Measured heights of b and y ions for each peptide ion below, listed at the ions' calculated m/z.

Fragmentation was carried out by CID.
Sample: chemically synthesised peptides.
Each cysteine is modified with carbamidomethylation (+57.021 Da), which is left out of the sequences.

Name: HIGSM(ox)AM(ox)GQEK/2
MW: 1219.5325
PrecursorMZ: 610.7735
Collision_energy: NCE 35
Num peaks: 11
251.1503 310 b2
461.2354 103 y4
485.7021 18 y9(2+)
537.7208 88 b10(2+)
679.3079 22 y6
760.3116 85 b7
826.3433 58 y7
945.3917 45 b9
970.3969 999 y9
1074.4343 67 b10
1083.4810 80 y10

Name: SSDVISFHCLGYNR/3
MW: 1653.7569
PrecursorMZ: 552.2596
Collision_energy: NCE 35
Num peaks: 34
175.0713 46 b2
175.1190 46 y1
226.6162 4 y3(2+)
255.1270 5 y4(2+)
289.1619 12 y2
290.0983 109 b3
389.1667 169 b4
391.6843 12 y6(2+)
437.2087 20 b8(2+)
452.2252 42 y3
460.2138 85 y7(2+)
502.2508 147 b5
509.2467 124 y4
517.2240 21 b9(2+)
533.7480 236 y8(2+)
573.7661 38 b10(2+)
577.2640 724 y9(2+)
589.2828 38 b6
602.2768 31 b11(2+)
622.3307 14 y5
633.8060 574 y10(2+)
683.3403 275 y11(2+)
683.8085 275 b12(2+)
736.3512 42 b7
740.8299 999 b13(2+)
740.8537 999 y12(2+)
782.3614 14 y6
784.3698 81 y13(2+)
873.4101 9 b8
919.4203 8 y7
1033.4408 6 b9
1146.5248 1 b10
1153.5208 1 y9
1203.5463 1 b11

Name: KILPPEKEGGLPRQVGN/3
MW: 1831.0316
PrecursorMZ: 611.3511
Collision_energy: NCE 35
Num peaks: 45
178.1388 1 b3(2+)
190.0822 3 y2
242.1863 23 b2
275.1916 2 b5(2+)
287.1588 1 y5(2+)
289.1506 3 y3
335.6852 28 y6(2+)
355.2704 101 b3
392.2272 8 y7(2+)
403.7604 2 b7(2+)
417.2092 4 y4
449.2487 4 y9(2+)
452.3231 21 b4
468.2816 20 b8(2+)
496.7924 9 b9(2+)
513.7700 4 y10(2+)
525.3031 14 b10(2+)
549.3759 7 b5
573.3104 16 y5
577.8174 22 y11(2+)
581.8452 95 b11(2+)
630.3715 4 b12(2+)
642.3387 3 y12(2+)
670.3631 215 y6
678.4185 25 b6
690.8651 66 y13(2+)
708.4221 12 b13(2+)
739.3915 999 y14(2+)
772.4514 18 b14(2+)
783.4471 13 y7
795.9335 315 y15(2+)
806.5134 19 b7
821.9856 61 b15(2+)
840.4686 25 y8
850.4963 108 b16(2+)
852.4756 440 y16(2+)
897.4901 41 y9
935.5560 3 b8
992.5775 2 b9
1026.5327 20 y10
1049.5990 4 b10
1154.6277 3 y11
1162.6830 13 b11
1380.7230 4 y13
1477.7758 1 y14

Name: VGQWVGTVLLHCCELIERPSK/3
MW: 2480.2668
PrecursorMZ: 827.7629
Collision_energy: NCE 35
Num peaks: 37
234.1448 4 y2
244.1530 4 y4(2+)
285.1557 63 b3
331.1976 26 y3
365.2163 11 y6(2+)
471.2350 213 b4
486.2797 51 y8(2+)
487.2987 68 y4
566.2950 51 y9(2+)
570.3035 239 b5
616.3413 39 y5
627.3250 29 b6
646.3103 74 y10(2+)
714.8398 132 y11(2+)
728.3726 53 b7
729.4254 118 y6
755.8683 59 b13(2+)
820.3896 18 b14(2+)
842.5094 8 y7
876.9316 30 b15(2+)
877.4580 156 y14(2+)
927.9819 117 y15(2+)
940.5251 71 b9
971.5520 39 y8
997.9950 100 b17(2+)
1006.0268 999 y17(2+)
1053.6091 27 b10
1076.0455 64 b18(2+)
1131.5826 17 y9
1163.0957 42 y19(2+)
1168.0879 61 b20(2+)
1190.6681 15 b11
1291.6133 22 y10
1350.6987 6 b12
1510.7294 8 b13
1541.7563 3 y12
1865.9401 4 b16

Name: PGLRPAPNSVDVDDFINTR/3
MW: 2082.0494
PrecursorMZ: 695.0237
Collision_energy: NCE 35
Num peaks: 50
252.1505 1 y4(2+)
261.1634 6 b5(2+)
268.1656 8 b3
276.1666 28 y2
296.6819 8 b6(2+)
345.2083 14 b7(2+)
383.1981 17 y6(2+)
390.2096 167 y3
402.2298 87 b8(2+)
424.2667 60 b4
440.7116 11 y7(2+)
445.7458 253 b9(2+)
490.2458 31 y8(2+)
495.2800 199 b10(2+)
503.2936 193 y4
521.3195 11 b5
552.7935 999 b11(2+)
592.3566 119 b6
597.2935 30 y10(2+)
602.3276 266 b12(2+)
650.3621 222 y5
659.8411 184 b13(2+)
689.4093 8 b7
697.8309 3 y12(2+)
717.3546 231 b14(2+)
746.3574 50 y13(2+)
765.3890 197 y6
781.8759 65 y14(2+)
790.8888 181 b15(2+)
803.4523 66 b8
830.4023 40 y15(2+)
847.4308 191 b16(2+)
880.4159 573 y7
890.4843 94 b9
904.4523 87 b17(2+)
908.4528 19 y16(2+)
954.9761 32 b18(2+)
979.4843 189 y8
989.5527 81 b10
993.5056 38 y18(2+)
1094.5112 490 y9
1104.5796 50 b11
1193.5797 30 y10
1203.6481 2 b12
1280.6117 6 y11
1318.6750 5 b13
1394.6547 3 y12
1491.7074 1 y13
1562.7445 1 y14
1580.7704 1 b15

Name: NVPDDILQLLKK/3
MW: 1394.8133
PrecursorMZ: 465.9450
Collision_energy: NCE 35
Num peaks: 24
138.1075 1 y2(2+)
147.1128 14 y1
214.1186 89 b2
251.1916 1 y4(2+)
275.2078 4 y2
311.1714 3 b3
315.2209 3 y5(2+)
371.7629 1 y6(2+)
388.2918 9 y3
428.3049 19 y7(2+)
501.3759 2 y4
541.2253 21 b5
543.3319 28 y9(2+)
591.8583 999 y10(2+)
625.3611 8 b11(2+)
629.4344 2 y5
641.3925 20 y11(2+)
654.3093 20 b6
742.5186 1 y6
767.3934 13 b7
855.6026 1 y7
895.4520 1 b8
970.6295 1 y8
1121.6201 1 b10

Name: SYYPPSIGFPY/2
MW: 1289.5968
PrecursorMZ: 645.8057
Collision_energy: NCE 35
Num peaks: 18
182.0812 4 y1
251.1026 147 b2
279.1339 486 y2
414.1660 412 b3
426.2024 40 y3
483.2238 177 y4
511.2187 209 b4
596.3079 273 y5
608.2715 64 b5
683.3399 43 y6
695.3035 175 b6
780.3926 173 y7
808.3876 225 b7
865.4091 37 b8
877.4454 999 y8
1012.4775 348 b9
1040.5088 29 y9
1109.5303 27 b10

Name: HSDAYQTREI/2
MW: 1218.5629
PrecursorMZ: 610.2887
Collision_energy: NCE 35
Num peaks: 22
225.0982 384 b2
261.1445 25 y2
340.1252 240 b3
405.2112 13 y6(2+)
411.1623 167 b4
417.2456 141 y3
440.7298 5 y7(2+)
480.2201 265 b8(2+)
498.2433 9 y8(2+)
518.2933 244 y4
541.7593 16 y9(2+)
544.7414 915 b9(2+)
574.2256 228 b5
646.3519 308 y5
702.2842 147 b6
803.3318 59 b7
809.4152 404 y6
880.4523 671 y7
959.4330 20 b8
995.4792 999 y8
1082.5112 871 y9
1088.4756 5 b9

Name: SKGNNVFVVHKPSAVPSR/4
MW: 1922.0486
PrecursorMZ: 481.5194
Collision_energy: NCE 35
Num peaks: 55
137.0815 1 b3(2+)
175.1190 21 y1
180.1055 23 y3(2+)
216.1343 45 b2
251.1244 22 b5(2+)
262.1510 19 y2
265.1583 4 y5(2+)
273.1557 7 b3
281.1678 4 y8(3+)
300.6586 85 b6(2+)
308.6743 12 y6(2+)
326.8542 24 y9(3+)
357.2007 70 y7(2+)
359.2037 380 y3
361.5296 27 b10(3+)
374.1928 49 b7(2+)
387.1987 21 b4
392.8998 131 y11(3+)
421.2481 90 y8(2+)
423.7271 89 b8(2+)
436.5788 64 b12(3+)
441.9226 259 y12(3+)
458.2722 56 y4
465.5895 89 b13(3+)
473.2613 189 b9(2+)
489.2685 17 b14(3+)
489.7776 150 y9(2+)
501.2416 159 b5
512.9597 159 y14(3+)
522.2913 77 b15(3+)
539.3118 453 y10(2+)
541.7907 30 b10(2+)
569.9811 355 y16(3+)
583.6530 82 b17(3+)
588.8460 655 y11(2+)
600.3100 260 b6
605.8382 60 b11(2+)
612.6795 36 y17(3+)
616.3413 66 y6
654.3646 19 b12(2+)
662.3802 999 y12(2+)
697.8806 10 b13(2+)
711.9144 21 y13(2+)
713.3940 209 y7
733.3992 32 b14(2+)
747.3784 131 b7
768.9359 7 y14(2+)
782.9333 71 b15(2+)
831.4597 3 b16(2+)
841.4890 17 y8
846.4468 74 b8
945.5153 6 b9
978.5479 1 y9
1077.6163 1 y10
1082.5741 1 b10